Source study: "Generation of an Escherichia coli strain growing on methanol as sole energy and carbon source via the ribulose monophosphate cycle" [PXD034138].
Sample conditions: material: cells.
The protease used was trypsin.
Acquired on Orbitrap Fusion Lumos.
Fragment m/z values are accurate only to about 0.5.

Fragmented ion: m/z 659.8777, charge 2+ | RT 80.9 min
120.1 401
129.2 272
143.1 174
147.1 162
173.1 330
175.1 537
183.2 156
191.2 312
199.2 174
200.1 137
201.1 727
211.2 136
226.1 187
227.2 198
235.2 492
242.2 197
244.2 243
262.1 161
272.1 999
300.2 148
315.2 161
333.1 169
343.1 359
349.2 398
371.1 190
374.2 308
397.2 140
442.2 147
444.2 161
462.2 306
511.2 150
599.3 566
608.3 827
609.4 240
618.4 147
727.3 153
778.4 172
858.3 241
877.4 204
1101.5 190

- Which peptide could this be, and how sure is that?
  AEAAVVGIPHNIK
How sure: very strong, 99%
Other candidates: n/a

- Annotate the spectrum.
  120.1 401 n/a
129.2 272 y1-H2O
143.1 174 n/a
147.1 162 y1
173.1 330 a2
175.1 537 n/a
183.2 156 b2-H2O
191.2 312 n/a
199.2 174 n/a
200.1 137 n/a
201.1 727 b2
211.2 136 n/a
226.1 187 n/a
227.2 198 n/a
235.2 492 n/a
242.2 197 y2-H2O
244.2 243 a3
262.1 161 n/a
272.1 999 b3
300.2 148 n/a
315.2 161 a4
333.1 169 n/a
343.1 359 b4
349.2 398 n/a
371.1 190 n/a
374.2 308 y3
397.2 140 n/a
442.2 147 b5
444.2 161 n/a
462.2 306 n/a
511.2 150 y4
599.3 566 n/a
608.3 827 y5
609.4 240 y5+i
618.4 147 n/a
727.3 153 n/a
778.4 172 y7
858.3 241 n/a
877.4 204 y8
1101.5 190 y11-NH3

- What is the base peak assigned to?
  The ion b3 gives the peak at m/z 272.1; it corresponds to the first 3 residues (AEA), charge 1+.

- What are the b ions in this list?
  b2, b3, b4 and b5.

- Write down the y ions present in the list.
  y1, y3, y4, y5, y7 and y8.

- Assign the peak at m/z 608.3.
  The signal at m/z 608.3 is annotated y5: the last 5 residues (PHNIK), charge 1+.